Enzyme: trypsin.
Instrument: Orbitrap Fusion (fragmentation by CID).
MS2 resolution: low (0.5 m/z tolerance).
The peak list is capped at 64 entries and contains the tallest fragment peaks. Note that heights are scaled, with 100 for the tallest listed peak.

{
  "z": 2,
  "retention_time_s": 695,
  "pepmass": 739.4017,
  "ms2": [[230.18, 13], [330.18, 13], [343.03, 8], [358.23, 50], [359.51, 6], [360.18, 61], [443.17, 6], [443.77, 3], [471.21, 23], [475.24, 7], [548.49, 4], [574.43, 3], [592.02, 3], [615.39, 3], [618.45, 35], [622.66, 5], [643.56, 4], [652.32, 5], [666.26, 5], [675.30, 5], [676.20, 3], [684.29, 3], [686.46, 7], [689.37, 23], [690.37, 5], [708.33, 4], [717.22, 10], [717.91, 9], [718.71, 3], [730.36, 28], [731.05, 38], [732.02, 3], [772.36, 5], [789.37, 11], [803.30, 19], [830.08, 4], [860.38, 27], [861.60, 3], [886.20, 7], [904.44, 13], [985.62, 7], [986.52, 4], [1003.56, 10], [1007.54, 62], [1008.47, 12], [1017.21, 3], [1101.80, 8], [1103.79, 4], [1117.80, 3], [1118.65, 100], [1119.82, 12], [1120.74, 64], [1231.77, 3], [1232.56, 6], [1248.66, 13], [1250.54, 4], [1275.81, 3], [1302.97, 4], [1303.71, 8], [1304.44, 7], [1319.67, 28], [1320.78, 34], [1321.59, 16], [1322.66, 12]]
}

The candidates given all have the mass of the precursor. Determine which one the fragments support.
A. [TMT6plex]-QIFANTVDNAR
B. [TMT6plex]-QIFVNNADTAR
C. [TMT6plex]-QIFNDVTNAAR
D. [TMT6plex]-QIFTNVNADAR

A fits best.

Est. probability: 0.99
Peak labels:
  360.18 y3
  475.24 y4
  574.43 y5
  675.30 y6
  789.37 y7
  860.38 y8
  1007.54 y9
  1120.74 y10
  358.23 b1
  471.21 b2
  618.45 b3
  689.37 b4
  803.30 b5
  904.44 b6
  1003.56 b7
  1118.65 b8
  1232.56 b9
  1303.71 b10
  772.36 y7-NH3
  985.62 b7-H2O
  330.18 a1
  443.17 a2
  730.36 precursor-H2O^2+
  690.37 b4 iso1
  1008.47 y9 iso1
  1119.82 b8 iso1